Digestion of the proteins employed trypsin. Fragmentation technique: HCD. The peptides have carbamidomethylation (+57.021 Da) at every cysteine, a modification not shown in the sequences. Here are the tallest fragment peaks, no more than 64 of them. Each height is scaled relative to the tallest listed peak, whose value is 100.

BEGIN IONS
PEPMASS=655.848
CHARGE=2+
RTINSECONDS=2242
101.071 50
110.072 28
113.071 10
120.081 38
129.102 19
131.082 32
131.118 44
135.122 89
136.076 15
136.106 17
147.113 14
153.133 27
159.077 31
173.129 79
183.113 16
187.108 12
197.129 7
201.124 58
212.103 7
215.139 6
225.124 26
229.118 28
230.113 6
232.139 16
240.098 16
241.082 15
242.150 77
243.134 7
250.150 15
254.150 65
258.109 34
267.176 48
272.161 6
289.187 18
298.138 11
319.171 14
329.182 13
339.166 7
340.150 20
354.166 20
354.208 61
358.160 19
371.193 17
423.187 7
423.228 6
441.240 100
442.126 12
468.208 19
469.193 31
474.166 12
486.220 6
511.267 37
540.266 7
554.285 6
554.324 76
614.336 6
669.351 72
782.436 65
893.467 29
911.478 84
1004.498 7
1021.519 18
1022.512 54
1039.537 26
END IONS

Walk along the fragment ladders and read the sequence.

The 2+ precursor at m/z 655.848 corresponds to a neutral mass of 1309.681 Da.

y ions, from the C-terminus, starting at water plus a proton (19.018):
y1 153.133: +134.115 = K(+6.02)
y2 267.176: +114.043 = N
y3 354.208: +87.032 = S
y4 441.240: +87.032 = S
y5 554.324: +113.084 = L/I
y6 669.351: +115.027 = D
y7 782.436: +113.085 = L/I
y8 911.478: +129.042 = E
y9 1039.537: +128.059 = Q
Subtracting the last y ion from MH+: 271.15 = an unassigned stretch

b ladder from the N-terminus, baseline proton = 1.007:
b2 159.077: +158.070 = possibly A + S, or G + T (order not shown)
b3 272.161: +113.084 = L/I

So far the sequence reads {158.070}LQELDLSSNK[Label:13C(6)], with masses in place of the unread parts. I and L are not distinguished.

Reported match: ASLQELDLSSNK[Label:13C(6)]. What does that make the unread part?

AS accounts for the 158.070 gap (calc. 158.069).
The whole peptide comes to 1309.682 Da, against 1309.681 measured.

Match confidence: 0.99
Identified fragments:
y1 +K[Label:13C(6)] 153.133
y2 +N 267.176
y3 +S 354.208
y4 +S 441.240
y5 +L 554.324
y6 +D 669.351
y7 +L 782.436
y8 +E 911.478
y9 +Q 1039.537
b2 +AS 159.077
b3 +L 272.161
y1-H2O 135.122
y1-NH3 136.106
y2-NH3 250.150
y4-H2O 423.228
y8-H2O 893.467
y9-H2O 1021.519
y9-NH3 1022.512
y9-H2O++ 511.267
b3-H2O 254.150
a2 131.082
int. SL-CO 173.129
int. SL-H2O 183.113
int. SL 201.124
int. EL-CO 215.139
int. EL-H2O 225.124
int. LD 229.118
int. QE-CO 230.113
int. QE-H2O 240.098
int. LQ 242.150
int. EL 243.134
int. QE 258.109
int. SLQ 329.182
int. ELD-H2O 340.150
int. ELD 358.160
int. LQE 371.193
int. QELD 486.220
immonium Q 101.071